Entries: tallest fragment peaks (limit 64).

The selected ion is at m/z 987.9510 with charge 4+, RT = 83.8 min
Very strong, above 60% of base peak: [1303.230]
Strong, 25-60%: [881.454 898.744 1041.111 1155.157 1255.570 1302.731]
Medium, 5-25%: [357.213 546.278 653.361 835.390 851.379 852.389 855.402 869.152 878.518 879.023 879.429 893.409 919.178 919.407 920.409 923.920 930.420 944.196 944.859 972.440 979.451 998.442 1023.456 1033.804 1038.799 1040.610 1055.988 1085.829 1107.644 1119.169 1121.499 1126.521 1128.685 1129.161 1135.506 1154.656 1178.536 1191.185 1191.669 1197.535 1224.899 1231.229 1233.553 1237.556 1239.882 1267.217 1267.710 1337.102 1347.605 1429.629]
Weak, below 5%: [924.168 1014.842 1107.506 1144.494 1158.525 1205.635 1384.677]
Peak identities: y4+ (546.278); y7+ (851.379); y8+ (979.451); y9+ (1107.506); y10+ (1178.536); y16++ (893.409); y25++ (1347.605); b13+ (1255.570); b13-H2O+ (1237.556)
Putative IDs:
* VSAPPGSSAQQNMPPQMMGGPIQASAEVAQQGTM(ox)WQGR and a sodium ion in place of a proton (+21.982 Da), position not fixed by the fragments	40%
* other	60%
Observed mass: 3947.775 Da

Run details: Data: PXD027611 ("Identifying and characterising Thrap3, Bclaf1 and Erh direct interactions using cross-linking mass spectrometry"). organism=Mus musculus. Sample conditions: strain: mouse embryonic stem cells; material: nuclear extract; treatment: DSSO cross-linking; extract: anti-ARID1A immunoprecipitation, high-pH reversed-phase fractionated. Protease: trypsin. Mass spectrometer Orbitrap Fusion Lumos, fragmentation CID.